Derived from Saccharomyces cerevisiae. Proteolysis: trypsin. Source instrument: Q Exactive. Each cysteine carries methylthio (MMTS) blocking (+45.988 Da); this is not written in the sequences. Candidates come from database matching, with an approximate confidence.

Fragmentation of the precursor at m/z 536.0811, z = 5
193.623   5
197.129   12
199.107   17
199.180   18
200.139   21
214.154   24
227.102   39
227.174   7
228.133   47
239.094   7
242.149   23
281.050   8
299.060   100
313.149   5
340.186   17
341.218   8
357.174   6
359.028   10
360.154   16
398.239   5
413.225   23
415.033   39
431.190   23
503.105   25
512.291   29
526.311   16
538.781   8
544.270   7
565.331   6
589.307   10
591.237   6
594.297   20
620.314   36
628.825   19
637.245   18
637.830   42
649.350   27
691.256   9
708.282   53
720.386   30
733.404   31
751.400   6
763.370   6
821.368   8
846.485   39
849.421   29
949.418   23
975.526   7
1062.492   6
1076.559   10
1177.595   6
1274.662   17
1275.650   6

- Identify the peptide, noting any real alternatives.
  KCPFDAIQIINLPTNLEAHVTHR
ID confidence: confident

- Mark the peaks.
  708.282 (b6+) | 637.830 (y11++) | 720.386 (y6+) | 849.421 (y7+) | 512.291 (y4+) | 649.350 (y5+) | 431.190 (PFDA internal) | 949.418 (b8+) | 413.225 (y3+) | 628.825 (y11-H2O++) | 637.245 (b5+) | 1274.662 (y11+) | 360.154 (PFD internal) | 1076.559 (y9+) | 589.307 (y10++) | 691.256 (b6-NH3+) | 538.781 (y9++) | 341.218 (IIN internal) | 821.368 (b7+) | 1177.595 (y10+) | 751.400 (y13++) | 1062.492 (b9+) | 357.174 (NLE internal) | 313.149 (PTN internal)